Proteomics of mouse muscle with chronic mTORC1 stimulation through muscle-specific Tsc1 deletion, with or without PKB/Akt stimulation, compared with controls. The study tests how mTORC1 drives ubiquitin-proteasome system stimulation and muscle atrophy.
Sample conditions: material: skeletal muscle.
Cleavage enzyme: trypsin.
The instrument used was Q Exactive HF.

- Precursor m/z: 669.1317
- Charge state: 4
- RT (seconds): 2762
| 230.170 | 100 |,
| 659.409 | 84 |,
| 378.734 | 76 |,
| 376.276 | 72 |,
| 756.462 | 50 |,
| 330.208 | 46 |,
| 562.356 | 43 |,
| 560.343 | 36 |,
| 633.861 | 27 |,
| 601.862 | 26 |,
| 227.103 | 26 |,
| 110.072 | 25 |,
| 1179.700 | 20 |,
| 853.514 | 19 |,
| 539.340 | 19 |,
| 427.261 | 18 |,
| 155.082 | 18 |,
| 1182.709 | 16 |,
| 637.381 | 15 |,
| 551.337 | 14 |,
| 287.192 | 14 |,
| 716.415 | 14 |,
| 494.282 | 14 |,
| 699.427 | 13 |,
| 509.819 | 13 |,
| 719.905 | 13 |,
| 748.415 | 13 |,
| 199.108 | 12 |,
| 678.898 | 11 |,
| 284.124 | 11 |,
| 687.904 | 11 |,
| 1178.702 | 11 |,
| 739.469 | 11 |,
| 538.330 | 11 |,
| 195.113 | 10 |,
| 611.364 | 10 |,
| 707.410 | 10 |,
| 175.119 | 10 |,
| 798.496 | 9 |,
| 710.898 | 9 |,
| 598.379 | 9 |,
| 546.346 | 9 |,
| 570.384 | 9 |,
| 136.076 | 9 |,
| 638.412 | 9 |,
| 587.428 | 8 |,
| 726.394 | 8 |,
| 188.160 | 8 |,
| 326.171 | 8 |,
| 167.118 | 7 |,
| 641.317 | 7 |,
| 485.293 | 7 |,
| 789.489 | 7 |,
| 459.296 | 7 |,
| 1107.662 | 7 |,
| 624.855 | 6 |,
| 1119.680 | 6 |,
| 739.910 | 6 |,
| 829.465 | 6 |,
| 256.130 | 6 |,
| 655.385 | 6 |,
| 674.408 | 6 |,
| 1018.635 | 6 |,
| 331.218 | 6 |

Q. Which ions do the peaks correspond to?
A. [(230.17, "tag ion"), (659.41, "y_3"), (378.73, "y_4 2+"), (376.28, "y_1"), (756.46, "y_4"), (330.21, "y_3 2+"), (562.36, "y_2"), (560.34, "b_6 2+"), (633.86, "b_7 2+"), (227.10, "PE internal"), (853.51, "y_5"), (427.26, "y_5 2+"), (155.08, "GP internal"), (551.34, "b_6-H2O 2+"), (509.82, "b_5 2+"), (719.91, "b_9 2+"), (748.42, "b_10 2+"), (199.11, "PE-CO internal"), (284.12, "GPE internal"), (195.11, "PP internal"), (710.90, "b_9-H2O 2+"), (587.43, "b_1"), (326.17, "PEV internal"), (167.12, "PP-CO internal"), (459.30, "b_4 2+"), (624.86, "b_7-H2O 2+"), (1119.68, "b_6"), (256.13, "TGP internal"), (1018.64, "b_5")]

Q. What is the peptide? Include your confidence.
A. (tmt)-K(tmt)TQTTTM(ox)ATGPEVPPPWK(tmt)
Confidence: firm, 99%